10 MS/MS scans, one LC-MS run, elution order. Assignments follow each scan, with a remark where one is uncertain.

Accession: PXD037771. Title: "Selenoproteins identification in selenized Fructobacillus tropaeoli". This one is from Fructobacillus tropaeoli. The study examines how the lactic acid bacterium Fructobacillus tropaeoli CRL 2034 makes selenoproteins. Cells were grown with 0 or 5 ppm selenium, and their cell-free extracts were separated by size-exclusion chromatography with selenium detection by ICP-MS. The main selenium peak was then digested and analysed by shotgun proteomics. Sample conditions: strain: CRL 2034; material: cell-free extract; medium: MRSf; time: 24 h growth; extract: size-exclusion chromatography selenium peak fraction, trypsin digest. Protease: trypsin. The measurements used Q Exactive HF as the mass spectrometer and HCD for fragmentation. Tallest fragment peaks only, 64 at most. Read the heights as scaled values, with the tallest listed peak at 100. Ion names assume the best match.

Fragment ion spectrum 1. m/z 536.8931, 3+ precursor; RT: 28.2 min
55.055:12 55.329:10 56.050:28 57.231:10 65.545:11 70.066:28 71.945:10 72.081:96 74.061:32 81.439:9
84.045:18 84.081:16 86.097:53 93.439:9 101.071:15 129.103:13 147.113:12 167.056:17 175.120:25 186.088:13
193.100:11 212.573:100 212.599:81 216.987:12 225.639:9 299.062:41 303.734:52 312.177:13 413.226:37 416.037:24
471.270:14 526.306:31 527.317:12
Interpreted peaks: 175.120 = y1 | 312.177 = y2 | 413.226 = y3 | 526.306 = y4 | 72.081 = V immonium | 74.061 = T immonium | 84.045 = E-H2O immonium | 86.097 = L/I immonium
Leading candidate: M[+15.9949]NM[+15.9949]DDEDTVITHR
How sure: very likely, 90%
Intensity explained: 35%
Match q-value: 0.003

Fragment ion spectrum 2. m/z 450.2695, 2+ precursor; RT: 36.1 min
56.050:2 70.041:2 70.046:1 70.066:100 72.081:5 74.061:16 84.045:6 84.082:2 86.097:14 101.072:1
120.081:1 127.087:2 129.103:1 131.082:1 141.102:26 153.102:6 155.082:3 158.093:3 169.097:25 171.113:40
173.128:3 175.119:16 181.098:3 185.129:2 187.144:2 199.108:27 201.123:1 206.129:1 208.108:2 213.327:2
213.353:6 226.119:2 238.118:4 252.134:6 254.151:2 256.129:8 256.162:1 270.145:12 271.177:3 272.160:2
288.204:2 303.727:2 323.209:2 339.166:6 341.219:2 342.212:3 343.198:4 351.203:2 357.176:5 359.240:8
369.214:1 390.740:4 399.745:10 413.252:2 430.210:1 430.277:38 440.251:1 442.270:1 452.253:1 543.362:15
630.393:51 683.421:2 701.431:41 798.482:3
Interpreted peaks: 175.119 = y1 | 288.204 = y2 | 359.240 = y3 | 430.277 = y4 | 543.362 = y5 | 630.393 = y6 | 701.431 = y7 | 798.482 = y8 | 399.745 = y8(2+) | 199.108 = b2 | 270.145 = b3 | 357.176 = b4 | 158.093 = y1-NH3 | 271.177 = y2-NH3 | 342.212 = y3-NH3 | 413.252 = y4-NH3 | 683.421 = y7-H2O | 390.740 = y8-H2O(2+) | 181.098 = b2-H2O | 252.134 = b3-H2O | 339.166 = b4-H2O | 452.253 = b5-H2O | 74.061 = a1 | 171.113 = a2 | 141.102 = int(PA-CO) | 169.097 = int(PA) | 173.128 = int(SI-CO) | 185.129 = int(IA) | 201.123 = int(SI) | 238.118 = int(PAS-H2O) | 254.151 = int(ASI-H2O) | 256.129 = int(PAS) | 272.160 = int(ASI) | 343.198 = int(ASIA) | 369.214 = int(PASI) | 440.251 = int(PASIA) | 70.066 = P immonium | 86.097 = L/I immonium
Leading candidate: TPASIAAIR
How sure: very likely, 90%
Intensity explained: 89%

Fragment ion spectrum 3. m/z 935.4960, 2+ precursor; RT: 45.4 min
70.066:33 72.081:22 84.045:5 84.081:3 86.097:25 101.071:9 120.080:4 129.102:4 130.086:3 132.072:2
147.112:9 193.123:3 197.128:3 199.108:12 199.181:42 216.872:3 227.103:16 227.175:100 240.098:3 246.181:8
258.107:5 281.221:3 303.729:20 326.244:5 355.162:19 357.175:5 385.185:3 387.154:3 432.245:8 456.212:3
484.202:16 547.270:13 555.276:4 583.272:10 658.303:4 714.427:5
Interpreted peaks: 147.112 = y1 | 246.181 = y2 | 432.245 = y4 | 547.270 = y5 | 227.175 = b2 | 326.244 = b3 | 129.102 = y1-H2O | 130.086 = y1-NH3 | 658.303 = y6-NH3 | 199.181 = a2 | 197.128 = int(VP) | 199.108 = int(PE-CO) | 227.103 = int(PE) | 240.098 = int(EQ-H2O) | 258.107 = int(EQ) | 355.162 = int(PEQ) | 357.175 = int(QEV) | 484.202 = int(PEQE) | 583.272 = int(PEQEV) | 70.066 = P immonium | 72.081 = V immonium | 84.045 = E-H2O immonium | 84.081 = K-NH3 immonium | 86.097 = L/I immonium | 101.071 = Q immonium
Leading candidate: ILVPEQEVSTVQDGEVK
How sure: very likely, 90%
Intensity explained: 88%
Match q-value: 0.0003

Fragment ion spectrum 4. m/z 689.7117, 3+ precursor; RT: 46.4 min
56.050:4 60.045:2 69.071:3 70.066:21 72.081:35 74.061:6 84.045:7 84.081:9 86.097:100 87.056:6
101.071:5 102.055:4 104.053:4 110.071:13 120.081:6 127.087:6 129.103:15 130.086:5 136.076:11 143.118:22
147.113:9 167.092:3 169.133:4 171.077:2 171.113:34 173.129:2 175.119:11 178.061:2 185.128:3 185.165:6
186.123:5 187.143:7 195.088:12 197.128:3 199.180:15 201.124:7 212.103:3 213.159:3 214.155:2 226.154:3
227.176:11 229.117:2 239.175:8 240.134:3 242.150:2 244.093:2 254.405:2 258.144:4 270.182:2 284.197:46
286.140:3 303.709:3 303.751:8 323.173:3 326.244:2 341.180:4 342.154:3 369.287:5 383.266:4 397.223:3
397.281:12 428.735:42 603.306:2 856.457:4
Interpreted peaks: 175.119 = y1 | 603.306 = y5 | 856.457 = y7 | 428.735 = y7(2+) | 171.113 = b2 | 284.197 = b3 | 397.281 = b4 | 143.118 = a2 | 369.287 = a4 | 173.129 = int(SI-CO) | 185.165 = int(VI-CO) | 199.180 = int(II-CO) | 201.124 = int(SI) | 213.159 = int(VI) | 227.176 = int(II) | 240.134 = int(GSI-H2O) | 258.144 = int(GSI) | 270.182 = int(IVG) | 286.140 = int(IGD) | 326.244 = int(VII) | 383.266 = int(IIVG) | 60.045 = S immonium | 70.066 = P immonium | 72.081 = V immonium | 74.061 = T immonium | 84.045 = E-H2O immonium | 86.097 = L/I immonium | 102.055 = E immonium
Leading candidate: AVIIVGGATGSIGDPRPTTER
How sure: very likely, 90%
Intensity explained: 69%
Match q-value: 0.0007

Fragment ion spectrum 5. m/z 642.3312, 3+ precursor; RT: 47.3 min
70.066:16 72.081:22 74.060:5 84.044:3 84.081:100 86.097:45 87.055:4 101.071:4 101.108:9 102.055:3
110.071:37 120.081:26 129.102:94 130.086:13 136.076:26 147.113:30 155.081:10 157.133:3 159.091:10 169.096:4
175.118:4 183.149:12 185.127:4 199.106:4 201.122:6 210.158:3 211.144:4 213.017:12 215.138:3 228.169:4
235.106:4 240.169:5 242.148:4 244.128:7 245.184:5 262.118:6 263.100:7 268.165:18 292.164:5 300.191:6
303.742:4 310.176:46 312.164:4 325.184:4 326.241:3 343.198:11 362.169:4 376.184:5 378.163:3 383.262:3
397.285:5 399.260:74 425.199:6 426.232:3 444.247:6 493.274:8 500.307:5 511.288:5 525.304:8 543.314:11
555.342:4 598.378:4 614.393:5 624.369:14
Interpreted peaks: 147.113 = y1 | 74.060 = y1(2+) | 310.176 = y2 | 425.199 = y3 | 228.169 = b2 | 343.198 = b3 | 129.102 = y1-H2O | 130.086 = y1-NH3 | 292.164 = y2-H2O | 210.158 = b2-H2O | 211.144 = b2-NH3 | 325.184 = b3-H2O | 101.108 = a1 | 362.169 = int(VDF) | 376.184 = int(DFI) | 378.163 = int(YVD) | 72.081 = V immonium | 84.044 = E-H2O immonium | 84.081 = K-NH3 immonium | 86.097 = L/I immonium | 87.055 = N immonium | 102.055 = E immonium | 110.071 = H immonium | 120.081 = F immonium | 136.076 = Y immonium
Leading candidate: KVDFIAANHIEYVDYK
How sure: very likely, 90%
Intensity explained: 62%
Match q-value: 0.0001

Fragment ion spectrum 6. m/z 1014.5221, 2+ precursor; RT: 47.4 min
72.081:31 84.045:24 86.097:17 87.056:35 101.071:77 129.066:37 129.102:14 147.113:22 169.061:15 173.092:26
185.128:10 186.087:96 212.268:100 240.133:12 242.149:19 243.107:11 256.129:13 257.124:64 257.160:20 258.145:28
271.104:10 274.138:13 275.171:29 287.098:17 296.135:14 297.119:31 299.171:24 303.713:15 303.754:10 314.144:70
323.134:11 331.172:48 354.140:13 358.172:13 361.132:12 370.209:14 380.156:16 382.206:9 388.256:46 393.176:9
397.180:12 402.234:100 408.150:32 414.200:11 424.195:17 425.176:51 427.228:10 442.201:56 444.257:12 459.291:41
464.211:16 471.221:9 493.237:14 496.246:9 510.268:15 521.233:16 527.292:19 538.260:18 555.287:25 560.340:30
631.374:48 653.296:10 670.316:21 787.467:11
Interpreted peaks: 147.113 = y1 | 275.171 = y2 | 388.256 = y3 | 459.291 = y4 | 560.340 = y5 | 631.374 = y6 | 787.467 = y8 | 129.066 = b2 | 257.124 = b3 | 314.144 = b4 | 442.201 = b5 | 555.287 = b6 | 670.316 = b7 | 129.102 = y1-H2O | 257.160 = y2-H2O | 258.145 = y2-NH3 | 296.135 = b4-H2O | 297.119 = b4-NH3 | 424.195 = b5-H2O | 425.176 = b5-NH3 | 538.260 = b6-NH3 | 653.296 = b7-NH3 | 101.071 = a2 | 527.292 = a6 | 173.092 = int(AT) | 185.128 = int(AL) | 186.087 = int(GQ) | 242.149 = int(QI) | 243.107 = int(GQG) | 299.171 = int(GQI) | 414.200 = int(GQID) | 427.228 = int(QGQI) | 72.081 = V immonium | 84.045 = Q-NH3 immonium | 86.097 = L/I immonium | 87.056 = N immonium
Leading candidate: AGQGQIDVATDANGVATALQK
How sure: near certain, 99%
Intensity explained: 66%
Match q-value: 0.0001

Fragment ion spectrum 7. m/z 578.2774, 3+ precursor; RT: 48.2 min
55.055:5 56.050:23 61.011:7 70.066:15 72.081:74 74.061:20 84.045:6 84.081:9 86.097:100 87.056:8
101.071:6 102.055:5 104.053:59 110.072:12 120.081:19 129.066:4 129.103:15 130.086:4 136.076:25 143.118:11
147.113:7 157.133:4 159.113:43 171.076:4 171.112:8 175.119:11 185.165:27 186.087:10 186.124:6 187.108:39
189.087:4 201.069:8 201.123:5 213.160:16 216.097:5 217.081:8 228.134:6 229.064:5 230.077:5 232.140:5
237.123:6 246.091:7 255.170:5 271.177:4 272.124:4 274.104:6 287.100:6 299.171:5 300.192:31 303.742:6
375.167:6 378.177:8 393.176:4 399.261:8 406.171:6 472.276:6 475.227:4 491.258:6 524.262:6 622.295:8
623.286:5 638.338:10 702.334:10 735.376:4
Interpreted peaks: 175.119 = y1 | 524.262 = y3 | 246.091 = b2 | 735.376 = y13-H2O(2+) | 229.064 = b2-NH3 | 228.134 = int(GVA) | 272.124 = int(DGV) | 287.100 = int(NDG) | 72.081 = V immonium | 74.061 = T immonium | 86.097 = L/I immonium | 87.056 = N immonium | 104.053 = M immonium | 110.072 = H immonium | 136.076 = Y immonium
Leading candidate: MNDGVANVTGHIWYR
How sure: toss-up, 60%
Other candidates: something unlisted [toss-up, 40%]

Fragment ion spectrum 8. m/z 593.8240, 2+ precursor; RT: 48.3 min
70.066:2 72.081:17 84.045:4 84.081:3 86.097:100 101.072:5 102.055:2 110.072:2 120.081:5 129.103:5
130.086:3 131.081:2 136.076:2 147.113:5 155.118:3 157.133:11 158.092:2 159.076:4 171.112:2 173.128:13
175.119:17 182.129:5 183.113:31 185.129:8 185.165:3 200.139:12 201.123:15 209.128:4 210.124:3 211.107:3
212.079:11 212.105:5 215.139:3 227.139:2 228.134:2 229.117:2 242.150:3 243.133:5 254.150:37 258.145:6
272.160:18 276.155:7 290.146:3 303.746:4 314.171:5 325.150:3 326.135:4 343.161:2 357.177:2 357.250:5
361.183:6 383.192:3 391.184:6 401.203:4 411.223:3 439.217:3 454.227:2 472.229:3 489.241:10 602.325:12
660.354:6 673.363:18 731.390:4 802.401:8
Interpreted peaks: 175.119 = y1 | 290.146 = y2 | 361.183 = y3 | 489.241 = y4 | 602.325 = y5 | 673.363 = y6 | 802.401 = y7 | 201.123 = b2 | 272.160 = b3 | 158.092 = y1-NH3 | 183.113 = b2-H2O | 254.150 = b3-H2O | 173.128 = a2 | 131.081 = int(SA-CO) | 157.133 = int(AL-CO) | 159.076 = int(SA) | 185.129 = int(AL) | 215.139 = int(LE-CO) | 242.150 = int(LQ) | 243.133 = int(LE) | 314.171 = int(ALE) | 401.203 = int(SALE) | 84.045 = E-H2O immonium | 86.097 = L/I immonium | 101.072 = Q immonium | 102.055 = E immonium
Leading candidate: LSALEALQADR
How sure: near certain, 99%
Intensity explained: 68%
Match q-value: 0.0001

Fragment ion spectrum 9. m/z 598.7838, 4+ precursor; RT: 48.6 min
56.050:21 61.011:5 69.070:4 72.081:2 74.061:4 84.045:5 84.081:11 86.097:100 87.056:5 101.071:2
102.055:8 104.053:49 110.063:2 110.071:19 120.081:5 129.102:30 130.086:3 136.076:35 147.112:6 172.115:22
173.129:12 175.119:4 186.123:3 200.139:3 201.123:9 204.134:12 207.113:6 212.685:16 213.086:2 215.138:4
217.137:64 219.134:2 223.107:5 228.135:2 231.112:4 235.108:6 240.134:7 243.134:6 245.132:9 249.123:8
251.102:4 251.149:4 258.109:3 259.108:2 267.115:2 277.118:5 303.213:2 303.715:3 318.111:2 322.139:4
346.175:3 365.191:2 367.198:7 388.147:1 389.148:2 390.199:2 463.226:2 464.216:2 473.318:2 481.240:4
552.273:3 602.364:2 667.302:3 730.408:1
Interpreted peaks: 147.112 = y1 | 74.061 = y1(2+) | 204.134 = y2 | 367.198 = y3 | 481.240 = y4 | 552.273 = y5 | 667.302 = y6 | 245.132 = b2 | 129.102 = y1-H2O | 130.086 = y1-NH3 | 186.123 = y2-H2O | 463.226 = y4-H2O | 464.216 = y4-NH3 | 217.137 = a2 | 346.175 = a3 | 200.139 = int(NI-CO) | 213.086 = int(PD) | 215.138 = int(IE-CO) | 228.135 = int(NI) | 243.134 = int(IE) | 249.123 = int(EF-CO) | 251.149 = int(IH) | 259.108 = int(EF-H2O) | 277.118 = int(EF) | 365.191 = int(IHN) | 390.199 = int(IEF) | 84.045 = E-H2O immonium | 84.081 = K-NH3 immonium | 86.097 = L/I immonium | 87.056 = N immonium | 102.055 = E immonium | 104.053 = M immonium | 110.071 = H immonium | 120.081 = F immonium | 136.076 = Y immonium
Leading candidate: MIEFEKPDIHNIEEDANYGK
How sure: very likely, 90%
Intensity explained: 73%
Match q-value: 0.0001

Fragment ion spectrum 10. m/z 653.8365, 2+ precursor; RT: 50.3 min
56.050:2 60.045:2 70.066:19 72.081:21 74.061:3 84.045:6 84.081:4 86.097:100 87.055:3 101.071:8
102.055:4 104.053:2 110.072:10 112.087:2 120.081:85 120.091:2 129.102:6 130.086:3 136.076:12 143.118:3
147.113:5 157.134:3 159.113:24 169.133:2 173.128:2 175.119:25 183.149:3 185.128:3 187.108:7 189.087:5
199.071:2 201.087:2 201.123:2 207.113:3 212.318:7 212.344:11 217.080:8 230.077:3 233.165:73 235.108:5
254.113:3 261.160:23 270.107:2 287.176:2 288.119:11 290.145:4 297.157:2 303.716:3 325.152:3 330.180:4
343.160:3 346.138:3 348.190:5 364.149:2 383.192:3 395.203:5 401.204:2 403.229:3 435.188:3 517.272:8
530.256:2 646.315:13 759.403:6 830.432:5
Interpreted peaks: 175.119 = y1 | 290.145 = y2 | 403.229 = y3 | 517.272 = y4 | 646.315 = y5 | 759.403 = y6 | 830.432 = y7 | 261.160 = b2 | 348.190 = b3 | 330.180 = b3-H2O | 530.256 = b5-H2O | 233.165 = a2 | 157.134 = int(AI-CO) | 185.128 = int(AI) | 189.087 = int(SE-CO) | 199.071 = int(SE-H2O) | 201.087 = int(EA) | 207.113 = int(FS-CO) | 217.080 = int(SE) | 235.108 = int(FS) | 270.107 = int(SEA-H2O) | 288.119 = int(SEA) | 343.160 = int(NID) | 346.138 = int(FSE-H2O) | 364.149 = int(FSE) | 401.204 = int(SEAI) | 435.188 = int(FSEA) | 60.045 = S immonium | 84.045 = E-H2O immonium | 86.097 = L/I immonium | 87.055 = N immonium | 102.055 = E immonium | 112.087 = R-NH3 immonium | 120.081 = F immonium
Leading candidate: LFSEAIENIDR
How sure: near certain, 99%
Intensity explained: 70%
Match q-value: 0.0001